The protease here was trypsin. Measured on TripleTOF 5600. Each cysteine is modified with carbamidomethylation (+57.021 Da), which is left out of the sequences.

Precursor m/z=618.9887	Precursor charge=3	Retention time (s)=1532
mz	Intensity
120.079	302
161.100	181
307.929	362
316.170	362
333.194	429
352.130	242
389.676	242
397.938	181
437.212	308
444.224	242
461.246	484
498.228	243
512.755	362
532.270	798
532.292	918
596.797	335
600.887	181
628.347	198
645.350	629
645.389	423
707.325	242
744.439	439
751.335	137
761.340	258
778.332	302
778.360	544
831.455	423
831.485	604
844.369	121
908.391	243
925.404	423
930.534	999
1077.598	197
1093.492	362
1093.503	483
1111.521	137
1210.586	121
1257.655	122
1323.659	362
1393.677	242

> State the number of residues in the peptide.
A total of 17 residues.

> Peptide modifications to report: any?
Yes. What should be reported: oxidation on M1.

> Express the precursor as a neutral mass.
Take the m/z, subtract 1.00728, multiply what remains by 3, and you get 1853.944 Da.

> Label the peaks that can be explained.
120.079	immonium F
333.194	y3
352.130	b3
444.224	y4-NH3
461.246	y4
532.292	y5
628.347	y6-NH3
707.325	b6
744.439	y7
761.340	b7-NH3
778.360	b7
831.455	y8
908.391	b8-NH3
930.534	y9
1077.598	y10
1093.503	b10-H2O
1111.521	b10
1210.586	b11
1323.659	b12

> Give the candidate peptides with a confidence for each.
M(ox)FGIQNAFVSVLAQGTR
Chance of being right: 0.99

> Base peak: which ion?
m/z 930.534 is identified as y9, representing the last 9 residues (VSVLAQGTR), charge 1+.